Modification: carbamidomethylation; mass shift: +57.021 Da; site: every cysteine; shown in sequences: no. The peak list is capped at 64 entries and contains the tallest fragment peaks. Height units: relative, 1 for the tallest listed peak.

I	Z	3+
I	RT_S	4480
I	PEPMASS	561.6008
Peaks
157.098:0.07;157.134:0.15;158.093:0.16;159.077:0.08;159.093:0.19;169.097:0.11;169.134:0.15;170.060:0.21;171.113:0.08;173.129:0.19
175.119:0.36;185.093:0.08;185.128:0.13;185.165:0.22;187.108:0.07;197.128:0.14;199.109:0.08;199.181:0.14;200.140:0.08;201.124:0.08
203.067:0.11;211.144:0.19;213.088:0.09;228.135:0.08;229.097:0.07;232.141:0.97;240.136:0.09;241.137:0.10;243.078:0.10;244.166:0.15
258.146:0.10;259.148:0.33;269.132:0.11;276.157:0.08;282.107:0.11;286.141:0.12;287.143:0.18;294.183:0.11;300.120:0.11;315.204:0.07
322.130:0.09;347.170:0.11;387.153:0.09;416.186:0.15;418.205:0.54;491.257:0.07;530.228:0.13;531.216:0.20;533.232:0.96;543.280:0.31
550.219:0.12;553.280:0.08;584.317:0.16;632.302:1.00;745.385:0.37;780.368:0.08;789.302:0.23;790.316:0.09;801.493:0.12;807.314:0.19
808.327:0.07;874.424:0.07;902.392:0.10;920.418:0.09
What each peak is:
* 157.10 = a2
* 158.09 = y1-17
* 175.12 = y1
* 185.09 = b2
* 203.07 = internal-DS
* 213.09 = internal-PD
* 232.14 = y2
* 282.11 = b3-18
* 286.14 = internal-VDA
* 300.12 = b3
* 347.17 = y3
* 387.15 = b4
* 418.21 = y4
* 533.23 = y5
* 550.22 = b5
* 632.30 = y6
* 745.39 = y7
* 807.31 = b8-18
ID: SPDSYSSTLIVDADGR, probability 0.99
PTMs: none
Mass error: +0.6 ppm
Matched intensity: 48%
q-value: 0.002
Cleavage: one end was not made by the enzyme
Residues whose order the peaks leave open: S1-P2, S6-L9

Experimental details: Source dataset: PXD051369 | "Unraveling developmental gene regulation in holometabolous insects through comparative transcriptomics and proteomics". Organism of origin: Bombyx mori. Sample details: material: whole animal; time: egg, freshly laid (white); stage: egg. Protease used: trypsin. The instrument in this experiment was Orbitrap Exploris 480; ions were fragmented by HCD.